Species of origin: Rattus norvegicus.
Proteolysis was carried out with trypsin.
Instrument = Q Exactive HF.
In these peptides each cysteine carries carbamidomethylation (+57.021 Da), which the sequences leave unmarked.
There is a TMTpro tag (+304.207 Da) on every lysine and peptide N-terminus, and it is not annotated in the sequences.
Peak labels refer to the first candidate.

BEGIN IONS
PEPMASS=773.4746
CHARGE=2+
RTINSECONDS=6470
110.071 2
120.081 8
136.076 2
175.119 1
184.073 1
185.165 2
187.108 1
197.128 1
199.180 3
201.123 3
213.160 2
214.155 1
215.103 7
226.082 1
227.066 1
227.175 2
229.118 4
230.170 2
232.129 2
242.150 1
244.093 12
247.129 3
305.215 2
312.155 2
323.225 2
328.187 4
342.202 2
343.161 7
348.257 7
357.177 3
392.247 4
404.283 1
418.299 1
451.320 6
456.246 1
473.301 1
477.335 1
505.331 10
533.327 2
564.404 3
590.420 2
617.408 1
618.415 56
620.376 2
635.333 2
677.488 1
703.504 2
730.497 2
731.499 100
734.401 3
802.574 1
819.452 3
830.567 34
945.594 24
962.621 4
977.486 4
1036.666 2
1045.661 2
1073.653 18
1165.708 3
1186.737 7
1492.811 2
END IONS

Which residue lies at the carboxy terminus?
L/I, that is, leucine or isoleucine.

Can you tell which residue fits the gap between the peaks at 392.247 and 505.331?
The spacing of 113.084 matches leucine or isoleucine (L/I), whose residue mass is 113.084.

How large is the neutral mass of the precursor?
Subtract 1.00728 from the m/z and multiply the result by 2: 1544.935 Da.

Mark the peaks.
247.129 = y2 +DL, 473.301 = y4 +LI, 392.247 = b1 +S, 505.331 = b2 +L, 618.415 = b3 +L, 731.499 = b4 +L, 830.567 = b5 +V, 945.594 = b6 +D, 1073.653 = b7 +Q, 1186.737 = b8 +L, 229.118 = y2-H2O, 342.202 = y3-H2O, 477.335 = a2, 590.420 = a3, 703.504 = a4, 802.574 = a5, 1045.661 = a7, 185.165 = internal-LV-CO, 187.108 = internal-VD-CO, 199.180 = internal-LL-CO, 213.160 = internal-LV, 214.155 = internal-QL-CO, 215.103 = internal-VD, 227.175 = internal-LL, 242.150 = internal-QL, 244.093 = internal-DQ, 328.187 = internal-LVD, 343.161 = internal-VDQ, 357.177 = internal-DQL, 456.246 = internal-LVDQ, 305.215 = whole tag

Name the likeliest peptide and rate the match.
SLLLVDQLIDL, probability 99%

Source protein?
AP2-associated protein kinase 1 (Aak1, P0C1X8), residues 952 to 962.

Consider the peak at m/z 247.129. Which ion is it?
m/z 247.129, ion y2, the last 2 residues (DL), charge 1+.

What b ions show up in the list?
b1, b2, b3, b4, b5, b6, b7 and b8.

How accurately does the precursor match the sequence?
Referenced to the computed m/z of 773.4748, the error is -0.2 ppm.